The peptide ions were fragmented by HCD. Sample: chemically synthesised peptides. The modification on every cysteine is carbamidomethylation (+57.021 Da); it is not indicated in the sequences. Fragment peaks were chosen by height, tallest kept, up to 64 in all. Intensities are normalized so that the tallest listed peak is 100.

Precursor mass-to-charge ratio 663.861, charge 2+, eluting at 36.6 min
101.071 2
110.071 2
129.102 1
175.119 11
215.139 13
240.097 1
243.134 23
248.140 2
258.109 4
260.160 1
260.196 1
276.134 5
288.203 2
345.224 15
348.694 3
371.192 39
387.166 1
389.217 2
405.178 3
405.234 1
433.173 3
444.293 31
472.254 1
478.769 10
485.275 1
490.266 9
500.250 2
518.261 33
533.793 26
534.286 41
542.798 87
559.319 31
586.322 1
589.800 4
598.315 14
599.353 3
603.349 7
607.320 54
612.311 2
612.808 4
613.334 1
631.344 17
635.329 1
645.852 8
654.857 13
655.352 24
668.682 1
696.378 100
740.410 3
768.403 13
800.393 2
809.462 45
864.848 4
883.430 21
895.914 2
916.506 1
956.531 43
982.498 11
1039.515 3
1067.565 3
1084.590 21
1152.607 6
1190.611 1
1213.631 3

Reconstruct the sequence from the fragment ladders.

The precursor sits at m/z 663.861 with charge 2+, so the neutral mass is 1325.707 Da.

The y ions, taken from the C-terminus, build up from water plus a proton (19.018):
y1 175.119: +156.101 = R
y2 288.203: +113.084 = L/I
y3 345.224: +57.021 = G
y4 444.293: +99.069 = V
y5 559.319: +115.026 = D
y6 696.378: +137.059 = H
y7 809.462: +113.084 = L/I
y8 956.531: +147.069 = F
y9 1084.590: +128.059 = Q
y10 1213.631: +129.041 = E
Interval from the last y ion to the full peptide (MH+): 113.08 = L/I

b series, read from the N-terminus, beginning at a proton (1.007):
b2 243.134: +242.127 = maybe E + L/I, or K + N; order not shown
b3 371.192: +128.058 = Q
b4 518.261: +147.069 = F
b5 631.344: +113.083 = L/I
b6 768.403: +137.059 = H
b7 883.430: +115.027 = D
b8 982.498: +99.068 = V
b9 1039.515: +57.017 = G
b10 1152.607: +113.092 = L/I
Between the last b ion and the whole peptide (MH+ - H2O): 156.10 = R

The peptide that matches is IEQFIHDVGLR, with a calculated mass of 1325.709 Da. Telling L from I takes more than these masses.

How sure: confident, 99%
Fragment matches: 696.38 is y6, 542.80 is y9²⁺, 607.32 is y10²⁺, 809.46 is y7, 956.53 is y8, 534.29 is y9-NH3²⁺, 371.19 is b3, 518.26 is b4, 444.29 is y4, 559.32 is y5, 533.79 is y9-H2O²⁺, 655.35 is prec-NH3²⁺, 243.13 is b2, 883.43 is b7, 1084.59 is y9, 631.34 is b5, 345.22 is y3, 598.32 is y10-H2O²⁺, 654.86 is prec-H2O²⁺, 768.40 is b6, 215.14 is a2, 175.12 is y1, 982.50 is b8, 478.77 is y8²⁺, 490.27 is a4, 603.35 is a5, 1152.61 is b10, 276.13 is int(QF), 258.11 is int(EQ), 1067.57 is y9-NH3, 405.18 is int(EQF), 1039.52 is b9, 348.69 is y6²⁺, 740.41 is a6, 1213.63 is y10, 248.14 is int(QF-CO), 500.25 is b4-H2O, 101.07 is imm. Q, 389.22 is int(QFI), 110.07 is imm. H, 288.20 is y2, 387.17 is int(EQF-H2O), 240.10 is int(EQ-H2O), 613.33 is b5-H2O, 405.23 is y7²⁺